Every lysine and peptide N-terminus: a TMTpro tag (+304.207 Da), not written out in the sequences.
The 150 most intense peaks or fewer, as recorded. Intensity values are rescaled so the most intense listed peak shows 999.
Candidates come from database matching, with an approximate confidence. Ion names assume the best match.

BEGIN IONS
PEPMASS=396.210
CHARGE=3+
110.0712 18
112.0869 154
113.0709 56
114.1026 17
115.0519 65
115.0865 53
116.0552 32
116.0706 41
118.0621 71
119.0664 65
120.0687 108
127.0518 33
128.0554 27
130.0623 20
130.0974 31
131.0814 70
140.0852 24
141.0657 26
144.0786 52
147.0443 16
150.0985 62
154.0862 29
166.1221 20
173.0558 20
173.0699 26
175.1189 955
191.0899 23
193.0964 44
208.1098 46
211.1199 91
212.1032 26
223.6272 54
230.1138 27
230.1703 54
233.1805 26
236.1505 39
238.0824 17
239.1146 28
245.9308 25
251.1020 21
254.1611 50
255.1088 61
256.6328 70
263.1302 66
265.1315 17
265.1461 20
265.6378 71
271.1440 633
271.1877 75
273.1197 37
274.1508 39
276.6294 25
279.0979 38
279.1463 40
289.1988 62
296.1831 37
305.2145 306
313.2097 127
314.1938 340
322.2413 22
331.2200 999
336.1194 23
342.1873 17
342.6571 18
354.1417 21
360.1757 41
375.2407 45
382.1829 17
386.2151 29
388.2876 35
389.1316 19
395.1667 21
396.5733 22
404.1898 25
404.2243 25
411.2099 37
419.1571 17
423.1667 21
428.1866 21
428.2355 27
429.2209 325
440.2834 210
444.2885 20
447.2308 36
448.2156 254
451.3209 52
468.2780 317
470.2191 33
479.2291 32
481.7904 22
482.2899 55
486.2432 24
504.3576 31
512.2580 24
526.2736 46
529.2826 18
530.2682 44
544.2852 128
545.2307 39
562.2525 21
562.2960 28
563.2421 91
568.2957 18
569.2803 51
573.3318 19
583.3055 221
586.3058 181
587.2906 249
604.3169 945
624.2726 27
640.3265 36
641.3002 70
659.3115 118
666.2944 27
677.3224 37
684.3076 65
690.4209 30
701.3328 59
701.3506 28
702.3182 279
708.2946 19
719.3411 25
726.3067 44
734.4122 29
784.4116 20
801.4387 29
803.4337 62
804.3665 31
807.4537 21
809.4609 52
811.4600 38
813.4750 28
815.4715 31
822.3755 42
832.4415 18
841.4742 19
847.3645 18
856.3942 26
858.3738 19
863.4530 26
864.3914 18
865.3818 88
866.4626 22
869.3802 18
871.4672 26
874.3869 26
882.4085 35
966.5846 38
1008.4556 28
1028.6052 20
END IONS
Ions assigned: 175.12: y1 +R, 331.22: y2 +R, 223.63: y3^2+ +D, 274.15: y4^2+ +T, 604.32: y5 +G, 719.34: y6 +D, 360.18: y6^2+, 468.28: b1 +Y, 583.31: b2 +D, 640.33: b3 +G, 856.39: b5 +TD, 313.21: y2-H2O, 314.19: y2-NH3, 428.24: y3-H2O, 429.22: y3-NH3, 529.28: y4-H2O, 530.27: y4-NH3, 265.15: y4-H2O^2+, 265.64: y4-NH3^2+, 586.31: y5-H2O, 587.29: y5-NH3, 701.33: y6-H2O, 702.32: y6-NH3, 440.28: a1, 173.06: int(DG), 389.13: int(DGTD), 112.09: immonium R-NH3, 305.21: cleaved tag
Rank 1: YDGTDRR
Posterior probability: 99%
Alternatives: n/a
Modifications: only the fixed ones; Molecular formula: C43[13C]7H80N14[15N]2O17; Bond coverage: 6 of 6; Observed mass: 1185.608 Da; Order taken from the database: none

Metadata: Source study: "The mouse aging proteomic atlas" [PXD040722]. Sample: Mus musculus. Sample details: strain: C57BL/6J; genotype: wild type; mixed in run: ages 6, 15, 24 and 30 months. Digestion was done with trypsin. Recorded on Orbitrap Fusion Lumos.